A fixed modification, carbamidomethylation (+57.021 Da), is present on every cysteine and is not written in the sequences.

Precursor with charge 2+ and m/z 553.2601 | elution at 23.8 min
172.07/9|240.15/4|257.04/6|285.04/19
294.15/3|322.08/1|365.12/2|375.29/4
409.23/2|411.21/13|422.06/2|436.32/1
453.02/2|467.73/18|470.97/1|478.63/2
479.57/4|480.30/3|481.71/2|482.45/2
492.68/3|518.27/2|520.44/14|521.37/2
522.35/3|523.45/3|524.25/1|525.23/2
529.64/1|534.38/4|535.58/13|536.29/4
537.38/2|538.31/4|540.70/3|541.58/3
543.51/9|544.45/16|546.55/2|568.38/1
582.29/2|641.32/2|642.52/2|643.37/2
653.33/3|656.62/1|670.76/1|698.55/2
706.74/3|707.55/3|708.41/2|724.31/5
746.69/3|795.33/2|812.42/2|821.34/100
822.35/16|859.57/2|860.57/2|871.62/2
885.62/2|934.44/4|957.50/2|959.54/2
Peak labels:
m/z 294.15: y2
m/z 409.23: y3
m/z 538.31: y4
m/z 653.33: y5
m/z 724.31: y6
m/z 821.34: y7
m/z 411.21: y7²⁺
m/z 934.44: y8
m/z 467.73: y8²⁺
m/z 172.07: b2
m/z 285.04: b3
m/z 812.42: b8
m/z 959.54: b9
m/z 365.12: b4-NH3
m/z 544.45: prec-H2O²⁺
m/z 822.35: y7+i
Potential peptides:
1. GNLPADEDFK - firm
Formula: C48H72N12O18
Cleavages seen: 8 of 9
Source protein: ATP synthase subunit alpha (atpA, P37808)
Residues: 479-488
Taxon: Bacillus subtilis
Neutral mass: 1104.506 Da

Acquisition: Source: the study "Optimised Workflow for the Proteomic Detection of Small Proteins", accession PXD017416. Biological source: Bacillus subtilis subsp. subtilis str. 168. Experimental condition: strain: 168 trp+; material: cells (intracellular proteins); extract: Lys-C digest; method: LTQ Orbitrap Elite, CID. Fragmentation = CID. Fragment masses are of low resolution, good to about 0.5 m/z.